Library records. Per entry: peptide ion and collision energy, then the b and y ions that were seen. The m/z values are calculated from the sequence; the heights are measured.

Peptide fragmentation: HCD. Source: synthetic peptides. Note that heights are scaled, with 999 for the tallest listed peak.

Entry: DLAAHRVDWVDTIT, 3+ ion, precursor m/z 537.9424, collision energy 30
120.066 868 y1
229.118 195 b2
233.150 35 y2
300.155 137 b3
371.193 51 b4
439.728 194 b8 2+
508.251 36 b5
532.767 378 b9 2+
582.301 308 b10 2+
639.815 999 b11 2+
664.353 187 b6
690.339 464 b12 2+
734.372 24 y6
763.421 36 b7
878.448 112 b8
1064.527 52 b9
1163.596 32 b10
1278.623 50 b11
1379.670 29 b12

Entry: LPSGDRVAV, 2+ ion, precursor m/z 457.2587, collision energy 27
118.086 11 y1
189.123 9 y2
211.144 57 b2
280.164 1 y5 2+
288.192 1 y3
298.176 8 b3
313.666 1 b6 2+
352.190 7 y7 2+
355.198 1 b4
363.201 5 b7 2+
398.719 32 b8 2+
400.717 999 y8 2+
444.293 10 y4
470.225 2 b5
559.320 7 y5
616.341 50 y6
626.326 2 b6
703.373 237 y7
725.394 4 b7
796.431 6 b8
800.426 108 y8

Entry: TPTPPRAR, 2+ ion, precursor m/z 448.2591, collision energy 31
175.119 404 y1
199.108 398 b2
298.685 959 y5 2+
349.209 265 y6 2+
397.735 999 y7 2+
596.363 989 y5
697.410 434 y6
721.399 154 b7

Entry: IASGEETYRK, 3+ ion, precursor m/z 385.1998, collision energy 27
147.113 55 y1
185.128 143 b2
284.166 30 y4 2+
303.214 45 y2
348.687 38 y5 2+
413.209 100 y6 2+
441.719 341 y7 2+
466.277 118 y3
485.235 999 y8 2+
520.754 907 y9 2+
567.325 287 y4
696.367 344 y5
825.410 98 y6
882.432 234 y7
969.464 49 y8

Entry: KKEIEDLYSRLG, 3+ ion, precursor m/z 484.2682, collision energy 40
129.102 170 b2 2+
189.123 43 y2
250.166 6 b4 2+
257.197 59 b2
298.164 13 y5 2+
314.687 5 b5 2+
345.224 82 y3
372.200 33 b6 2+
386.240 46 b3
432.257 883 y4
499.324 47 b4
595.320 999 y5
628.366 50 b5
708.404 170 y6
743.393 116 b6
823.431 98 y7
856.477 25 b7
952.473 13 y8
1065.557 5 y9

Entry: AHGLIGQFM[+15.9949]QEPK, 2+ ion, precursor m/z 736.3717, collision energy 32
147.113 89 y1
209.103 999 b2
244.166 445 y2
266.125 597 b3
373.208 28 y3
379.209 351 b4
492.293 203 b5
501.267 49 y4
648.302 68 y5
677.373 76 b7
700.853 202 y12 2+
795.371 72 y6
824.441 61 b8
923.429 38 y7
980.451 360 y8
1093.535 248 y9
1206.619 78 y10
1228.578 101 b11
1263.640 370 y11

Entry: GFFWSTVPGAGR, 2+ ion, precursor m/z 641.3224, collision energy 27
175.119 8 y1
205.097 122 b2
232.140 27 y2
303.178 6 y3
352.166 257 b3
360.199 29 y4
457.252 999 y5
465.743 36 y9 2+
538.245 86 b4
556.320 174 y6
625.277 39 b5
657.368 318 y7
744.400 782 y8
825.393 16 b7
930.479 333 y9
1050.504 3 b10
1077.548 41 y10

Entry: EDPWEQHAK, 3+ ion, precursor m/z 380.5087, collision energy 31
147.113 851 y1
178.108 45 y3 2+
218.150 283 y2
245.077 130 b2
306.659 49 y5 2+
355.209 433 y3
399.698 251 y6 2+
448.225 835 y7 2+
483.267 284 y4
612.310 876 y5
798.389 999 y6

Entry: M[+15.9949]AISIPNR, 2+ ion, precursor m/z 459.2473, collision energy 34
175.119 354 y1
219.080 352 b2
332.164 365 b3
386.215 910 y3
419.196 82 b4
499.299 215 y4
586.331 999 y5
699.415 394 y6
770.452 156 y7

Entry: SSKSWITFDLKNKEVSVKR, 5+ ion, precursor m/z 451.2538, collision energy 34
175.071 32 b2
175.119 999 y1
245.161 63 y4 2+
288.642 46 b5 2+
294.695 100 y5 2+
303.166 82 b3
303.214 135 y2
359.216 31 y6 2+
363.224 31 y9 3+
390.198 101 b4
400.919 178 y10 3+
402.282 84 y3
423.264 33 y7 2+
439.261 126 y11 3+
480.285 195 y8 2+
488.284 289 y12 3+
489.314 490 y4
521.967 180 y13 3+
544.333 358 y9 2+
576.278 316 b5
588.383 395 y5
600.875 261 y10 2+
658.388 505 y11 2+
689.362 69 b6
717.425 252 y6
722.407 40 y18 3+
731.922 154 y12 2+
782.446 127 y13 2+
845.520 102 y7
959.563 176 y8

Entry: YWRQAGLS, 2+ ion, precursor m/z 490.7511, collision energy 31
106.050 239 y1
219.134 96 y2
276.155 8 y3
317.658 21 b4 2+
347.193 4 y4
350.150 42 b2
353.177 22 b5 2+
381.688 56 b6 2+
409.219 4 y7 2+
438.230 13 b7 2+
475.251 6 y5
506.251 89 b3
631.352 409 y6
634.310 87 b4
705.347 144 b5
762.368 999 b6
817.432 247 y7
875.452 230 b7

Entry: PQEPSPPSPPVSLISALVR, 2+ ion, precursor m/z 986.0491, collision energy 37
175.119 217 y1
226.119 958 b2
274.187 36 y2
355.161 856 b3
452.214 145 b4
458.309 33 y4
527.835 32 y10 2+
539.246 91 b5
545.341 124 y5
576.361 543 y11 2+
636.299 54 b6
658.425 96 y6
668.403 57 y13 2+
716.930 999 y14 2+
771.509 46 y7
858.541 92 y8
957.609 63 y9
1054.662 267 y10
1151.715 681 y11
1238.747 179 y12
1335.799 401 y13
1432.852 602 y14
1519.884 135 y15
1616.937 439 y16

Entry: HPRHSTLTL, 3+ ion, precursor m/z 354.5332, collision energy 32
132.102 999 y1
233.150 184 y2
235.119 168 b2
264.643 162 b4 2+
308.159 579 b5 2+
358.683 742 b6 2+
391.220 129 b3
415.225 104 b7 2+
528.279 100 b4
615.311 64 b5
716.359 220 b6

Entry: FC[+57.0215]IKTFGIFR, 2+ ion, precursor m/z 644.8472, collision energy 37
175.119 246 y1
308.106 798 b2
322.187 71 y2
421.190 31 b3
434.756 86 y7 2+
491.298 24 y8 2+
492.293 176 y4
549.285 11 b4
571.313 137 y9 2+
639.361 412 y5
650.333 30 b5
740.409 999 y6
868.504 961 y7
967.507 13 b8
981.588 549 y8
1141.619 74 y9